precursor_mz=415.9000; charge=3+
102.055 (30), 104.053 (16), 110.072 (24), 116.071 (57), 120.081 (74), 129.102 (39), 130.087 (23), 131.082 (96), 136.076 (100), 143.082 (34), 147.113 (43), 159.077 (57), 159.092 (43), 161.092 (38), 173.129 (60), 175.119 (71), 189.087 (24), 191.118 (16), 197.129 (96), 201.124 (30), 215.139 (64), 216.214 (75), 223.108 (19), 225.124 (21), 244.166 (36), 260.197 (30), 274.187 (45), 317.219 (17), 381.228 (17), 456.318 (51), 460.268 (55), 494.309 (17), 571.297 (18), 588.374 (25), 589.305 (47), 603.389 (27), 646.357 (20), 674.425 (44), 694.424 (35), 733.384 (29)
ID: STYSISIIHPK - 99%
Modified residues: none | Precursor error: +1.3 ppm | Measured neutral mass: 1244.678 Da | Residues whose order the peaks leave open: S1-T2, Y3-I5, S6-I7
Ions assigned: 110.072 -> imm. H; 129.102 -> y_1-18; 130.087 -> y_1-17; 136.076 -> imm. Y; 147.113 -> y_1; 161.092 -> a_2; 189.087 -> b_2; 191.118 -> y_3^2; 244.166 -> y_2; 381.228 -> y_3; 494.309 -> y_4; 694.424 -> y_6

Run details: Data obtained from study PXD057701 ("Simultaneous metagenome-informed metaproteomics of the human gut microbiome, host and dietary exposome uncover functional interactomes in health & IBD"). The study covers Homo sapiens and Mus musculus. Enzymatic digestion was performed using trypsin. Fragment ions were generated by HCD.